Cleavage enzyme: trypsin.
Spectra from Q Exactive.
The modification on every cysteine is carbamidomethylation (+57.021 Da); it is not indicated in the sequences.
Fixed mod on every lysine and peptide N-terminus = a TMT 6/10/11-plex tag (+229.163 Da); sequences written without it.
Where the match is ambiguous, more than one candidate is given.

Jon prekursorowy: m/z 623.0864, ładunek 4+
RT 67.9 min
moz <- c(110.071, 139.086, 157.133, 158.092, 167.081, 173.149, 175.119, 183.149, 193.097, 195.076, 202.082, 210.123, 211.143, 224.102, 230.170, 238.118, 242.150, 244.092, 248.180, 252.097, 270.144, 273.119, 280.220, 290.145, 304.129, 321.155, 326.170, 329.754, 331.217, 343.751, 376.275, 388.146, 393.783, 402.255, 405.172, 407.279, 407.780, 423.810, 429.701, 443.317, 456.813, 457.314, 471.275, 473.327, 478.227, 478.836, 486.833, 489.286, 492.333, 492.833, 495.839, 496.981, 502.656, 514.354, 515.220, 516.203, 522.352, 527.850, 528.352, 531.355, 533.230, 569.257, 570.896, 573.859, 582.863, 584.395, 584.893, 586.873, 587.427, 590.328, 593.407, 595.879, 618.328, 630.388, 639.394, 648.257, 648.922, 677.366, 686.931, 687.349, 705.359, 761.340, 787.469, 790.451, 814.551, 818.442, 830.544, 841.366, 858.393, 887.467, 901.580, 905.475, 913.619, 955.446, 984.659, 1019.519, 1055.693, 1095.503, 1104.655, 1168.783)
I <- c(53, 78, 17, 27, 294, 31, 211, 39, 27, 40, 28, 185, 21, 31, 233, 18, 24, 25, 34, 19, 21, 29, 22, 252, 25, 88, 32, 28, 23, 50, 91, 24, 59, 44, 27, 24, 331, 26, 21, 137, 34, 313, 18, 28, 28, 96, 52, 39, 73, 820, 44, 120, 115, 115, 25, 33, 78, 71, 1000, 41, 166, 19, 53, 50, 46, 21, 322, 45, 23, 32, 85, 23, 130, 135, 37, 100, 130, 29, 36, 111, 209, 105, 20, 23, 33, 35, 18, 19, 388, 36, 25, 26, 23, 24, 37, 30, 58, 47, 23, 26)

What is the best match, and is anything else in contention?
KVQVAALQAS(+79.97)PPLDQDDR (firm)

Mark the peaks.
y1 +R (175.12); y2 +D (290.15); y3 +D (405.17); y4 +Q (533.23); y5 +D (648.26); y6 +L (761.34); y7 +P (858.39); y7++ (429.70); y8 +P (955.45); y8++ (478.23); b1 +K (587.43); b2++ +V (343.75); b3 +Q (814.55); b3++ (407.78); b4 +V (913.62); b4++ (457.31); b5 +A (984.66); b5++ (492.83); b6 +A (1055.69); b6++ (528.35); b7 +L (1168.78); b7++ (584.89); b8++ +Q (648.92); y1-NH3 (158.09); y2-NH3 (273.12); y3-NH3 (388.15); y4-H2O (515.22); y4-NH3 (516.20); y7-NH3 (841.37); y10-H3PO4 (1095.50); internal-PL-CO (183.15); internal-PL (211.14); internal-LQ (242.15); internal-DQ (244.09); internal-PLD (326.17); internal-PLDQD (569.26); cleaved tag (230.17)

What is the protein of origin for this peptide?
Tight junction protein 2 (TJP2, Q9UDY2), residues 121 to 138.